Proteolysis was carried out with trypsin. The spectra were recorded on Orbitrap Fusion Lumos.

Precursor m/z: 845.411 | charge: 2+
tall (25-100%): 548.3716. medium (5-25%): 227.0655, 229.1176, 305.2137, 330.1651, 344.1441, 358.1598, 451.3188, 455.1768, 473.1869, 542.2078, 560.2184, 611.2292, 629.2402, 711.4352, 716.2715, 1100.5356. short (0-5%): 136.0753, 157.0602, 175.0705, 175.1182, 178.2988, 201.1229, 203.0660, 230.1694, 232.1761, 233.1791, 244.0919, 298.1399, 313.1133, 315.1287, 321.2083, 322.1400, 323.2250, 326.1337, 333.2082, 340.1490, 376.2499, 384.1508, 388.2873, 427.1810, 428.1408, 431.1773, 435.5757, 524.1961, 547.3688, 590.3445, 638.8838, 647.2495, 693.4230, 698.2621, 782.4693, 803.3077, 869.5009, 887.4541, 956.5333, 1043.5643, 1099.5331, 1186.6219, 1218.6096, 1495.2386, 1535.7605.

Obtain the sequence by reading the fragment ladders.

Precursor (2+) at m/z 845.411: neutral mass 1688.807 Da.

y ions: C-terminus first, starting mass water plus a proton (19.018):
y1 451.3188: +432.3010 = K(+304.21)
y2 548.3716: +97.0528 = P
y3 711.4352: +163.0636 = Y
y4 782.4693: +71.0341 = A
y5 869.5009: +87.0316 = S
y6 956.5333: +87.0324 = S
y7 1043.5643: +87.0310 = S
MH+ - last y ion: 646.25 = a stretch that the mass alone does not identify

b ions in order from the N-terminus, measured from a proton (1.007):
b(n) 358.1598: +357.1525 = a stretch that the mass alone does not identify
b(n) 473.1869: +115.0271 = D
b(n) 560.2184: +87.0315 = S
b(n) 647.2495: +87.0311 = S

Combined: (357.1525 Da)DSSSSSAYPK(tmtpro). These steps give only the mass of each gap.

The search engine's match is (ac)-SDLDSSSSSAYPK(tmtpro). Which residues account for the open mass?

357.1525 Da is (ac)-SDL, whose residues add up to 357.154.
Its calculated mass is 1688.807 Da, and the precursor gives 1688.807.

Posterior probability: 0.99
Annotated peaks: y2 (548.3716) | b3 (358.1598) | b4 (473.1869) | y1 (451.3188) | y3 (711.4352) | DLD internal (344.1441) | b5 (560.2184) | b6-H2O (629.2402) | a3 (330.1651) | b2-H2O (227.0655) | b5-H2O (542.2078) | whole tag (305.2137) | b7-H2O (716.2715) | b4-H2O (455.1768) | DL internal (229.1176) | y4 (782.4693) | DL-CO internal (201.1229) | y5 (869.5009) | y6 (956.5333) | b3-H2O (340.1490) | y3-H2O (693.4230) | b8-H2O (803.3077) | DS internal (203.0660) | imm(Y) (136.0753) | y7 (1043.5643) | b6 (647.2495) | SS-H2O internal (157.0602) | DLDS internal (431.1773) | SAY internal (322.1400) | SS internal (175.0705)